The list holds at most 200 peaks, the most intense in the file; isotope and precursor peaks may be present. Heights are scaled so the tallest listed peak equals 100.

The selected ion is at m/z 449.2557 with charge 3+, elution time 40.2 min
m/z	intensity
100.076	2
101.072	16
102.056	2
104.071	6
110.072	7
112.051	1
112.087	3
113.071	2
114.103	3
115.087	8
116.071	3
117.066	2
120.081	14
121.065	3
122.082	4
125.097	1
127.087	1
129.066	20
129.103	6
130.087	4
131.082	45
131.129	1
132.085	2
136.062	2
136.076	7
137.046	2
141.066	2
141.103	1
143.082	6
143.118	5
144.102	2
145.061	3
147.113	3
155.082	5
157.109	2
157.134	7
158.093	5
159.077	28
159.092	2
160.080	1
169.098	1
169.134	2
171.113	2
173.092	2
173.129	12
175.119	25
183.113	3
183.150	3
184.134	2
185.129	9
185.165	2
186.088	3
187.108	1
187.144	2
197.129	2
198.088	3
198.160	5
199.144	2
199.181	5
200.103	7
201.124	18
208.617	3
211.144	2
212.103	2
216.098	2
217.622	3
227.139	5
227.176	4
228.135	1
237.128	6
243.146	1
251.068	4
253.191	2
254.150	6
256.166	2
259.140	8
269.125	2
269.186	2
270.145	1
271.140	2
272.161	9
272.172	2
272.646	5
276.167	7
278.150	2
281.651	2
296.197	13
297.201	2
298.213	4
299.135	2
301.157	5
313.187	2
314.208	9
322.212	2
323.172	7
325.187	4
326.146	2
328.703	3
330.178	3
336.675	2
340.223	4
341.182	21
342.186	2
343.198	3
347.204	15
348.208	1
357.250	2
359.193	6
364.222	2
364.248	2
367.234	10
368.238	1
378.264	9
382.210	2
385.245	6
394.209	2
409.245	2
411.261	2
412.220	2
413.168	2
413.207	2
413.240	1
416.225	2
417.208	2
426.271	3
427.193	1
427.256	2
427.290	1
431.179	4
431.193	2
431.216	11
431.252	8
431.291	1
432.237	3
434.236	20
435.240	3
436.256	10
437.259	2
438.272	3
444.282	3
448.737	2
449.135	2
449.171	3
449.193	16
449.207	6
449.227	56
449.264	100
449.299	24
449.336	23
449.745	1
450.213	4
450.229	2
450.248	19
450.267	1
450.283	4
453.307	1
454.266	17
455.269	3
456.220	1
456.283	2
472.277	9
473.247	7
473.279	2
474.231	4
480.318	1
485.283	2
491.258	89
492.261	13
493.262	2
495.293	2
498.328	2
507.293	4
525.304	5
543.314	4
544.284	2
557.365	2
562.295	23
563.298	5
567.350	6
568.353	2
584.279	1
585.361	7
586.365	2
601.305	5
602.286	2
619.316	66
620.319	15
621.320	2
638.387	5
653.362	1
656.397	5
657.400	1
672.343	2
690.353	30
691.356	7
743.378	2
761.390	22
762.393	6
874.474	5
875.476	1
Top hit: SALSLLAAGAGSATR - 99%
Mass error: +6.8 ppm | Share of listed intensity explained: 60% | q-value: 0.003 | Order taken from the database: S1-A2
Fragment annotation: AG-CO internal at 101.072; Imm-R-NH3 at 112.087; AA-CO internal at 115.087; GS-CO internal at 117.066; AG internal at 129.066; a2 at 131.082; a2 M+1 at 132.085; b2-H2O at 141.066; AA internal at 143.082; GS internal at 145.061; AT-H2O internal at 155.082; y1-H2O at 157.109; AL-CO internal at 157.134; y1-NH3 at 158.093; b2 at 159.077; b2 M+1 at 160.080; AT internal at 173.092; LS-CO internal at 173.129; y1 at 175.119; LS-H2O internal at 183.113; AL internal at 185.129; GAG internal at 186.088; AGS-H2O internal at 198.088; LL-CO internal at 199.181; AAG internal at 200.103; LS internal at 201.124; y4-H2O^2 at 208.617; AGS internal at 216.098; y4^2 at 217.622; LL internal at 227.176; y5-H2O^2 at 237.128; b3-H2O at 254.150; LAA internal at 256.166; y2-NH3 at 259.140; AAGA internal at 271.140; b3 at 272.161; y6-H2O^2 at 272.646; y2 at 276.167; y6^2 at 281.651; LSL-H2O internal at 296.197; LSL-H2O internal M+1 at 297.201; LLA internal at 298.213; y7-H2O^2 at 301.157; LAAG internal at 313.187; LSL internal at 314.208; y3-NH3 at 330.178; y8-H2O^2 at 336.675; b4-H2O at 341.182; b4-H2O M+1 at 342.186; y3 at 347.204; y3 M+1 at 348.208; b4 at 359.193; ALSL internal at 385.245; y4-H2O at 416.225; y4-NH3 at 417.208; LSLL internal at 427.290; y4 at 434.236; y4 M+1 at 435.240; a5 at 444.282; b5-H2O at 454.266; b5-H2O M+1 at 455.269; b5 at 472.277; y5-H2O at 473.247; b5 M+1 at 473.279; y5-NH3 at 474.231; y11-H2O^2 at 485.283; y5 at 491.258; y5 M+1 at 492.261; y5 M+2 at 493.262; y6-H2O at 544.284; a6 at 557.365; y6 at 562.295; y6 M+1 at 563.298; b6-H2O at 567.350; b6-H2O M+1 at 568.353; b6 at 585.361; b6 M+1 at 586.365; y7-H2O at 601.305; y7-NH3 at 602.286; y7 at 619.316; y7 M+1 at 620.319; y7 M+2 at 621.320; b7-H2O at 638.387; b7 at 656.397; b7 M+1 at 657.400; y8-H2O at 672.343; y8 at 690.353; y8 M+1 at 691.356; y9-H2O at 743.378; y9 at 761.390; y9 M+1 at 762.393; y10 at 874.474; y10 M+1 at 875.476

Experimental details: The sample: material: painting ground layer (canvas). Proteins were subjected to digestion with trypsin. Acquisition details: instrument Q Exactive HF, fragmentation HCD.